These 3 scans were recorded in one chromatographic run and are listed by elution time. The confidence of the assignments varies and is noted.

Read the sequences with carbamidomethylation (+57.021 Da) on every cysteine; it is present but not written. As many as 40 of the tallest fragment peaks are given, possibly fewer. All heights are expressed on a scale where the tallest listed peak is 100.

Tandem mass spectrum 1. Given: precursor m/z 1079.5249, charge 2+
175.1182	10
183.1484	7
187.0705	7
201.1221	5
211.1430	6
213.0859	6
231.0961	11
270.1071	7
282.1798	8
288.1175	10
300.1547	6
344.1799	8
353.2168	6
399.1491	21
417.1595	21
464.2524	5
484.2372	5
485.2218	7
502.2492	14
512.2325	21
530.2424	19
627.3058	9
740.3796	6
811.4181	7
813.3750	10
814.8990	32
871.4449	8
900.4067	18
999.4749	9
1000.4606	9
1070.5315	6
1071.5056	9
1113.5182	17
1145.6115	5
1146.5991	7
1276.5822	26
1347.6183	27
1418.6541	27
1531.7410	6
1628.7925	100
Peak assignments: 183.1484 internal-LP-CO, 187.0705 internal-GE, 211.1430 internal-LP, 213.0859 internal-E(me)S-H2O, 231.0961 internal-E(me)S, 270.1071 b3-H2O, 282.1798 internal-PIA, 288.1175 b3, 353.2168 internal-PIAA, 399.1491 b4-H2O, 417.1595 b4, 464.2524 y4, 502.2492 a5, 512.2325 b5-H2O, 530.2424 b5, 740.3796 b7, 811.4181 b8, 813.3750 y7, 814.8990 y15++, 871.4449 y16++, 900.4067 y8, 999.4749 y9, 1113.5182 y10, 1276.5822 y11, 1347.6183 y12, 1418.6541 y13, 1628.7925 y15
Leading candidate: GE(me)SELPIAAYNVSGEYAM(ox)VK
Posterior probability: 65%
Observed mass: 2157.035 Da

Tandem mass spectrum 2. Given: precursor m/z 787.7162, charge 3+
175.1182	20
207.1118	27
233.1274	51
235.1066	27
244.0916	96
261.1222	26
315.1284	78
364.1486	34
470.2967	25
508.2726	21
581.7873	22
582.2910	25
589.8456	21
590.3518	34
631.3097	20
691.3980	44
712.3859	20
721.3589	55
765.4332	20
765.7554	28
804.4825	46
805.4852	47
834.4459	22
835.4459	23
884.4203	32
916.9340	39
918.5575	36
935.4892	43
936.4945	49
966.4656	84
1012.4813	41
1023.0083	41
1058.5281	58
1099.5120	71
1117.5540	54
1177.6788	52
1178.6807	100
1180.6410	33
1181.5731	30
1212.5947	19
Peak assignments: 175.1182 y1, 765.4332 y6, 1012.4813 b19++
Leading candidate: YIDGNGYSLRIGGDDLGTRYR
Posterior probability: 25%
Close rivals: DEAIVCNIGHFDN(deam)EIDVASLK isolated at M+1, probability 10%; DEAIVCN(deam)IGHFDNEIDVASLK isolated at M+1, probability 10%
Observed mass: 2360.127 Da

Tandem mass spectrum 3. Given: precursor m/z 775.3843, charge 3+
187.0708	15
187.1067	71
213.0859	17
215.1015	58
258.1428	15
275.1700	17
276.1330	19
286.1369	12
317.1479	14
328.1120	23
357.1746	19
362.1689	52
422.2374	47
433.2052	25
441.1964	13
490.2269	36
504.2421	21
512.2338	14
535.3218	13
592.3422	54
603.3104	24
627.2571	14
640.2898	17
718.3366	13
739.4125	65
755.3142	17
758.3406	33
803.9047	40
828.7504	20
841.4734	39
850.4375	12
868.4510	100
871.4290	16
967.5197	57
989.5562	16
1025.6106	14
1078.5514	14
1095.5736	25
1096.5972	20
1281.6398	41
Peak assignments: none made
Leading candidate: unknown
Observed mass: 2323.131 Da

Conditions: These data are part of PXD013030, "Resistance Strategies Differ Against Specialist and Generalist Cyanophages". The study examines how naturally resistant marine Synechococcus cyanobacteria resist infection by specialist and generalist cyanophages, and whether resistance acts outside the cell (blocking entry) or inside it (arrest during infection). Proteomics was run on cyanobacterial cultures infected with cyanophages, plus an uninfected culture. Experimental condition: organism: Synechococcus; treatment: cyanophage infection. Digested with trypsin. MS2 spectra: HCD, acquired on Q Exactive.